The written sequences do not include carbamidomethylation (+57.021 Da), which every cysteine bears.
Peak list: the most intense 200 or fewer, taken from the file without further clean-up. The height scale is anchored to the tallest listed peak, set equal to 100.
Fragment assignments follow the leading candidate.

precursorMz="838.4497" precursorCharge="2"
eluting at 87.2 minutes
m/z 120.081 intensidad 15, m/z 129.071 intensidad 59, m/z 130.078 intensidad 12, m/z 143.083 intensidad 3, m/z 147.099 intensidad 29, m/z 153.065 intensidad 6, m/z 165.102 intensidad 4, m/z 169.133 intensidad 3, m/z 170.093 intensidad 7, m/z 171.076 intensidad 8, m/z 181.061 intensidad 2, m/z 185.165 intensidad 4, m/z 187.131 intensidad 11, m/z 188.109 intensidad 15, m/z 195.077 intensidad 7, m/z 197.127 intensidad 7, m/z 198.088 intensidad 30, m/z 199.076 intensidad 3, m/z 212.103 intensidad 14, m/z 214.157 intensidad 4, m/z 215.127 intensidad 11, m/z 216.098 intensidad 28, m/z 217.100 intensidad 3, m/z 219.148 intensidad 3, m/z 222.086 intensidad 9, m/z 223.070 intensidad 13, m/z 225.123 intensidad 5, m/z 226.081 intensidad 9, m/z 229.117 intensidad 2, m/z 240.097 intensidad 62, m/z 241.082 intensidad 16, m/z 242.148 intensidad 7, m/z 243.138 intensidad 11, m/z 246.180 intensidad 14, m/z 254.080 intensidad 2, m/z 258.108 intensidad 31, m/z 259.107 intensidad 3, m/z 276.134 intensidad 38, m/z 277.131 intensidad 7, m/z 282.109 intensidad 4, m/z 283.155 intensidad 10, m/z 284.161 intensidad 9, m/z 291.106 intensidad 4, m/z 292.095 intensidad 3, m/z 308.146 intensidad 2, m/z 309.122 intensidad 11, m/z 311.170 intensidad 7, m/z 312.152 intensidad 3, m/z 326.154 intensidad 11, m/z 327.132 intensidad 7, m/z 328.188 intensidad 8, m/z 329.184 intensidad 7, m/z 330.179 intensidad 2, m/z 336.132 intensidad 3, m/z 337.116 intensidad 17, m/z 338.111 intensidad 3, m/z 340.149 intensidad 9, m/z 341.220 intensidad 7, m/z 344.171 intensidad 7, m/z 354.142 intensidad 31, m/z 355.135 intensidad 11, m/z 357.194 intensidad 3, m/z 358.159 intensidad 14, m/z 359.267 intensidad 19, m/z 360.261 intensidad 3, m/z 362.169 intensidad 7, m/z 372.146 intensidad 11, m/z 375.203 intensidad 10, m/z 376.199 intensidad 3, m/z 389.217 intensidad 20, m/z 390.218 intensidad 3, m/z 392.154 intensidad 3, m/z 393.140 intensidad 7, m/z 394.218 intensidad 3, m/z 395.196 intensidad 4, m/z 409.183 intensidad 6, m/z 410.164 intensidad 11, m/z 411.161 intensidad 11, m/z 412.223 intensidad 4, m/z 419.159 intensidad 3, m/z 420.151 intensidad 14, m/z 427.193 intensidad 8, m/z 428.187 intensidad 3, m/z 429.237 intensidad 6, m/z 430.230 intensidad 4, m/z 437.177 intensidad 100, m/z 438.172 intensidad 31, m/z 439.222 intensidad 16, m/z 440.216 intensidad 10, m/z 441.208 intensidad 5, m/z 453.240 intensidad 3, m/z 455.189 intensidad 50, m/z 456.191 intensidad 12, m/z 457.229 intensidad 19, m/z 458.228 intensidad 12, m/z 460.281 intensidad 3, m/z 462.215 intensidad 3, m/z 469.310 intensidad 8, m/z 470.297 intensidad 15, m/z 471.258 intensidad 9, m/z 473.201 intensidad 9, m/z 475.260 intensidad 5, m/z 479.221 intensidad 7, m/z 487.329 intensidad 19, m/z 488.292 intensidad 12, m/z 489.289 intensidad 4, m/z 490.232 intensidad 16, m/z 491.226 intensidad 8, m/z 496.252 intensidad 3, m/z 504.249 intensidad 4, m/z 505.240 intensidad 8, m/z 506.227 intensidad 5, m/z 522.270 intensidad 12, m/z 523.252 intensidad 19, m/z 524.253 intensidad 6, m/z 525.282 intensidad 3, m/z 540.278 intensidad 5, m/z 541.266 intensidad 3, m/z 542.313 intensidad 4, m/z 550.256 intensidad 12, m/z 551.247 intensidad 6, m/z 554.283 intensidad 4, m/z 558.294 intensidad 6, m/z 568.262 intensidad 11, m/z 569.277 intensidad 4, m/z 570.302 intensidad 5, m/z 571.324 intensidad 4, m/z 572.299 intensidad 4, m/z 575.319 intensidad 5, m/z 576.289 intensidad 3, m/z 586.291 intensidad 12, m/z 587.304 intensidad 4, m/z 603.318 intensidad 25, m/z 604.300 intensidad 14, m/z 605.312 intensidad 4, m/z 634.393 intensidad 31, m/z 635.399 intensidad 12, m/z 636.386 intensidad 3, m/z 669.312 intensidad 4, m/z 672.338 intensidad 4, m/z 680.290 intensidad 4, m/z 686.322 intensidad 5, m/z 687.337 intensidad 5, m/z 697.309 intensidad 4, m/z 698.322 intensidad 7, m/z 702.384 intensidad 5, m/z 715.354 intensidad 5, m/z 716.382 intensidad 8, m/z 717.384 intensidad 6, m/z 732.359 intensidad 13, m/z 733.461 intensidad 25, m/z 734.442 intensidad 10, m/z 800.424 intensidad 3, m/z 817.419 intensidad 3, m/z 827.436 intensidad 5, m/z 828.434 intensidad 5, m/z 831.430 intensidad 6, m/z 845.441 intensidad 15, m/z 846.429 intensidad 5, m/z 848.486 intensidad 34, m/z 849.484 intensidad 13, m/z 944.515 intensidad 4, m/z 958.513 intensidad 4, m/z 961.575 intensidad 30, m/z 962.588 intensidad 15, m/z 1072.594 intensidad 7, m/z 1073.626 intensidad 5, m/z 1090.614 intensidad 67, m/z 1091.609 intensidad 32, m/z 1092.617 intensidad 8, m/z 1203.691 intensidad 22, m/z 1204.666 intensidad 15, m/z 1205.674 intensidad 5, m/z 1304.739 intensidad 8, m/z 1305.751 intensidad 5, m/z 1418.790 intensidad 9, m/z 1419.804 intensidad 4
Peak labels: imm F = 120.081, b2-H2O = 240.097, b2-NH3 = 241.082, y2 = 246.180, b2 = 258.108, int(NTI-H2O) = 311.170, int(IDV) = 328.188, int(NTI) = 329.184, int(EID-H2O) = 340.149, int(QLV) = 341.220, b3-H2O = 354.142, int(EID) = 358.159, y3 = 359.267, int(DVF) = 362.169, b3 = 372.146, int(VFQ) = 375.203, int(FQL) = 389.217, int(FQL) 13C = 390.218, b4-H2O = 455.189, b4-H2O 13C = 456.191, int(EIDV) = 457.229, int(NTIE) = 458.228, y4-NH3 = 470.297, b4 = 473.201, y4 = 487.329, int(DVFQ) = 490.232, b5-H2O = 568.262, b5 = 586.291, y5 = 634.393, y5 13C = 635.399, b6-H2O = 697.309, y6 = 733.461, y7 = 848.486, y7 13C = 849.484, y8 = 961.575, y9-H2O = 1072.594, y9 = 1090.614, y9 13C = 1091.609, y9 13C2 = 1092.617, y10 = 1203.691, y11 = 1304.739, y11 13C = 1305.751, y12 = 1418.790, y12 13C = 1419.804
Match: EQNTIEIDVFQLVK
How sure: firm, 99%
Molecular formula: C75H122N18O25 | Calculated monoisotopic mass: 1674.8829 Da | Error: +1.2 ppm | Bonds covered: 11 of 13 | Protein match: Capsular polysaccharide biosynthesis protein CpsC (cpsC, Q97SJ6) | Residues: 3-16 | Taxon: Streptococcus pneumoniae | Residues whose order the peaks leave open: E1-Q2, V13-K14

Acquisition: Sample source (organism): Streptococcus pneumoniae TIGR4. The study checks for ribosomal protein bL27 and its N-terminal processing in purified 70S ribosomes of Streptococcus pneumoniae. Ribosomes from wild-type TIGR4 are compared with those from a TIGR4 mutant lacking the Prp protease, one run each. Purified 70S ribosomes were lysed in LDS buffer with nuclease. 20 µg of protein was run partway into a 10% Bis-Tris gel and Coomassie stained. Each lane was cut into three slices and digested with trypsin. LC-MS/MS on a Q Exactive HF. Experimental condition: strain: TIGR4; material: purified 70S ribosome; genotype: wild type; extract: in-gel trypsin digest, three gel slices. Peptides were produced with trypsin as the protease. Mass spectrometer: Q Exactive HF.